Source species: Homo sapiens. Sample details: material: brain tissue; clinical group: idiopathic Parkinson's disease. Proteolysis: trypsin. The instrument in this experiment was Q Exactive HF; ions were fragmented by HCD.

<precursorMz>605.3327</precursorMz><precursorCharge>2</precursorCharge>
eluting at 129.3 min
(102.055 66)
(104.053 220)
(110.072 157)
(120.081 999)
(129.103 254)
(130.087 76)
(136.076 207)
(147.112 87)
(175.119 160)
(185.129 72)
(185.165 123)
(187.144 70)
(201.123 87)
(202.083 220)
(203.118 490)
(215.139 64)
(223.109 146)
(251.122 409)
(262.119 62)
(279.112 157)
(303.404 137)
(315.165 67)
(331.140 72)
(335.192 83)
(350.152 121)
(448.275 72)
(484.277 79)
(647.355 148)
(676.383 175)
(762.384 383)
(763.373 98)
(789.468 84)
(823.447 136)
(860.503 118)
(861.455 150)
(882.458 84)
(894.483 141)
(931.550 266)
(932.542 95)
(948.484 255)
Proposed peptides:
1. FMAAIEVITSK (near certain)
Theoretical neutral mass: 1208.6475 Da
Error: +2.8 ppm
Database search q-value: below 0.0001
Protein: Sodium/calcium exchanger 2 (SLC8A2, Q9UPR5)
Position in protein: 93-103
Species: Homo sapiens
Precursor neutral mass: 1208.651 Da
Stretches of unproven order: F1-M2, E6-V7, T9-S10
Peak assignments:
mz,ion
102.06,immonium E
104.05,immonium M
120.08,immonium F
129.10,y1-H2O
130.09,y1-NH3
147.11,y1
185.13,int(AI)
187.14,int(IT-CO)
215.14,int(IT)
251.12,a2
279.11,b2
335.19,y3
350.15,b3
448.28,y4
676.38,y6
762.38,b7
789.47,y7
860.50,y8
931.55,y9